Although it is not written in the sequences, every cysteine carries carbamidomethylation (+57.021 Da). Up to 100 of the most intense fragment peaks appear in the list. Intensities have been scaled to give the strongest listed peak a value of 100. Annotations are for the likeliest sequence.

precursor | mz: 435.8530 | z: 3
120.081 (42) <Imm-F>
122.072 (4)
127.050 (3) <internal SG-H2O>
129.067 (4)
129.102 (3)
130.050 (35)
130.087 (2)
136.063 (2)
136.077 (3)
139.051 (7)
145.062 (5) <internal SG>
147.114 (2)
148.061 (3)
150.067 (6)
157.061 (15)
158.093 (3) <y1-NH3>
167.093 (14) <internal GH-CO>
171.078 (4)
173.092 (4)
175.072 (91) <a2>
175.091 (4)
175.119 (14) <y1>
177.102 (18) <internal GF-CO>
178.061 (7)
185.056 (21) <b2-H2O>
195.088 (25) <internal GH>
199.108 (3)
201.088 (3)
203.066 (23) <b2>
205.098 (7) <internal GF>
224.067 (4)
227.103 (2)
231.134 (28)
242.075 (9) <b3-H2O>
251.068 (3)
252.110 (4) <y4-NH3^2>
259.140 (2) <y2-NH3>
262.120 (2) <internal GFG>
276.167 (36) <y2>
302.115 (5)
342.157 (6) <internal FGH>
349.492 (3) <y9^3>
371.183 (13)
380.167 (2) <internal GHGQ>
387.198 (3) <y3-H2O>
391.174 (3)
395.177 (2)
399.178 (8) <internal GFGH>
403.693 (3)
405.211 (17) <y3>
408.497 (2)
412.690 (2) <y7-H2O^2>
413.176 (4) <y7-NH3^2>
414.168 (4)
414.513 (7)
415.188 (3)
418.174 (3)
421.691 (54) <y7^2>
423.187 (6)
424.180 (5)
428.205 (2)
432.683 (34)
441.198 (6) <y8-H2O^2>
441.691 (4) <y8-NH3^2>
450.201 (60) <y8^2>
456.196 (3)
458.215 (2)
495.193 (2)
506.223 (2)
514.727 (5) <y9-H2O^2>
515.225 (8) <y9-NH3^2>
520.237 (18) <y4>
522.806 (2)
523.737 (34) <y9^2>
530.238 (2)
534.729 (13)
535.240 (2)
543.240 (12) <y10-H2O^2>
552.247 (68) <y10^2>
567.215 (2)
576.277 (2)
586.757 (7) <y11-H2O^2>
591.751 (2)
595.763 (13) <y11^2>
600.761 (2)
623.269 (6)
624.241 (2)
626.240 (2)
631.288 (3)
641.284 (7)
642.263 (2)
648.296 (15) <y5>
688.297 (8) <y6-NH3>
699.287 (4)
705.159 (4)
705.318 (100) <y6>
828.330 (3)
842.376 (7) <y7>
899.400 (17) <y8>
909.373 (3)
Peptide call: DSGFGHGQDETR [0.99]
PTMs: none
Mass error: -0.8 ppm
Share of listed intensity explained: 72%
Backbone bonds with an ion: 11 of 11
Order not fixed by the main ion series: none

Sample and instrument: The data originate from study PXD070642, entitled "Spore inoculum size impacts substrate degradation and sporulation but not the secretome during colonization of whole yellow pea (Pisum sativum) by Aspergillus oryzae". The study's record names Lathyrus oleraceus and Aspergillus oryzae RIB40. Conditions of this sample: material: aqueous extract of colonized pea; time: 7 days; medium: whole yellow pea (solid-state fermentation). The protease used was trypsin. The instrument was Orbitrap Exploris 480.